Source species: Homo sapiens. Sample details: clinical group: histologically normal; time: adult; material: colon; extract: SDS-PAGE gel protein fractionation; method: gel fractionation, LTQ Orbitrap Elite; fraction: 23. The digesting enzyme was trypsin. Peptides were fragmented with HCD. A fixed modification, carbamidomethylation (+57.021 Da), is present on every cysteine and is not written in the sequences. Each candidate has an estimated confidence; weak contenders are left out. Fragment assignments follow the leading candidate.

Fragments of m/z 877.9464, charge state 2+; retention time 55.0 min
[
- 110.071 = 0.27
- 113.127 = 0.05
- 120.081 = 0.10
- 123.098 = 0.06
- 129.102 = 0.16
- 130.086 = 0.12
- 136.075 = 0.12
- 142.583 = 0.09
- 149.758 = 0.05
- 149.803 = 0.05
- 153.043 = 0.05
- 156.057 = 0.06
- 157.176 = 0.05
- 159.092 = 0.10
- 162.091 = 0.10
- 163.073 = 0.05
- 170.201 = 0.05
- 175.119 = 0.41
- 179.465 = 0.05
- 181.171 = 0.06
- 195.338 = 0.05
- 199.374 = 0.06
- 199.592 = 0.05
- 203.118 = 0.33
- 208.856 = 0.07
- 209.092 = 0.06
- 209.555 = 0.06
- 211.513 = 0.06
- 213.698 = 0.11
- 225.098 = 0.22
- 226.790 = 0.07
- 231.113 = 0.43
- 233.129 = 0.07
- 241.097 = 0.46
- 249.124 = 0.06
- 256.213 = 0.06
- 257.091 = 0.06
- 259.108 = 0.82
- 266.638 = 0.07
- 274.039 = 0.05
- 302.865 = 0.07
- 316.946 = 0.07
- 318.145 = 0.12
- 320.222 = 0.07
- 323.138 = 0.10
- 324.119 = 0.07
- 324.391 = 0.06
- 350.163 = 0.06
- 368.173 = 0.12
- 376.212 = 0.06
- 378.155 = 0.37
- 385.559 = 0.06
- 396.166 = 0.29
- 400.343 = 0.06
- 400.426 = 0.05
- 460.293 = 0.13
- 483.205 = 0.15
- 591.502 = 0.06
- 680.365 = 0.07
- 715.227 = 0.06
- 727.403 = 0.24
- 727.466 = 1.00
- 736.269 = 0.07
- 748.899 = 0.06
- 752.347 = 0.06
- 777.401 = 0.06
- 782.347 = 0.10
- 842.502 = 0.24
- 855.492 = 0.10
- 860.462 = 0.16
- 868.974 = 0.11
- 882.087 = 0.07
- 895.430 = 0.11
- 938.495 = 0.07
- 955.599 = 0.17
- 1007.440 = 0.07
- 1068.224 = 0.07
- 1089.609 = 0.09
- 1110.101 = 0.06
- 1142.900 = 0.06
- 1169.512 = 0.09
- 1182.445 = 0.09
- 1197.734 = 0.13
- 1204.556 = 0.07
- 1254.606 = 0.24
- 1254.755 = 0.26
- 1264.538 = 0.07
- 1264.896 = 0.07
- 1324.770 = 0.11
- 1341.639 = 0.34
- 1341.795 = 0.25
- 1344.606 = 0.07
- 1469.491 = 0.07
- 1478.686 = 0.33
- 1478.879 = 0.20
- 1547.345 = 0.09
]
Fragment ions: 110.071: immonium H; 120.081: immonium F; 162.091: a1; 175.119: y1; 249.124: a2; 259.108: b2-H2O; 396.166: b3-H2O; 460.293: y4; 483.205: b4-H2O
Peptide: [+42.0106]-FSHSGNQLDGPITALR
Confidence in the match: low, 60%